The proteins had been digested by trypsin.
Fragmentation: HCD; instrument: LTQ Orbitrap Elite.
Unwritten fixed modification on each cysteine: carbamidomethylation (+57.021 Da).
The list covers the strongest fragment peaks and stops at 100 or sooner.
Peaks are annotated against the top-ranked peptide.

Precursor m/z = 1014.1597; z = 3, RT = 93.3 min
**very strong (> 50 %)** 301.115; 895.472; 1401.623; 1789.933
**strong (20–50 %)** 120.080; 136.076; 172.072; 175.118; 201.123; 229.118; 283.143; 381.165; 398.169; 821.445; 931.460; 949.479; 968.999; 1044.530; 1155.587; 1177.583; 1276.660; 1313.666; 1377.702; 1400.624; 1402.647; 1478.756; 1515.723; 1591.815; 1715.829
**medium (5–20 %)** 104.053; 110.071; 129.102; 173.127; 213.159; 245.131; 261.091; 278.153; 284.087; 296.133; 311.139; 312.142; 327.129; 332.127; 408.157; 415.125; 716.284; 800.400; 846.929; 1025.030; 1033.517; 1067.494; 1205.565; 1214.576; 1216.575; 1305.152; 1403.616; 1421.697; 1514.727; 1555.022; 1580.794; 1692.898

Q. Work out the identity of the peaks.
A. y16 at 1789.933; y16++ at 895.472; b3 at 301.115; y13 at 1478.756; y8 at 949.479; y20++ at 1155.587; y17++ at 968.999; F immonium at 120.080; b2 at 172.072; int. TV at 201.123; y12 at 1377.702; y14 at 1591.815; y8-H2O at 931.460; y11 at 1276.660; y10 at 1177.583; int. EV at 229.118; y23++ at 1305.152; y15++ at 846.929; int. LM at 245.131; int. MEF at 408.157; int. VL at 213.159; b3-NH3 at 284.087; y18-NH3++ at 1025.030; y1-H2O at 129.102; y18++ at 1033.517; y15 at 1692.898; b4-NH3 at 415.125; int. EMA at 332.127; y2 at 278.153; int. EM at 261.091; int. TV-CO at 173.127; M immonium at 104.053

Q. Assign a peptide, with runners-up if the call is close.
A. GNEMAEVLMEFPTLTTVIDGREESIMK
Match confidence: 99%
Could also be: none

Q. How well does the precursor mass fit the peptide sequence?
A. Since the calculated m/z is 1014.1607, the error works out to -1.0 ppm.

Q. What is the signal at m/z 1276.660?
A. The peak at m/z 1276.660 is the ion y11, which here means the last 11 residues (VIDGREESIMK), charge 1+.

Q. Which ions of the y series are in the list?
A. y2, y8, y10, y11, y12, y13, y14, y15, y16, y17, y18, y20 and y23.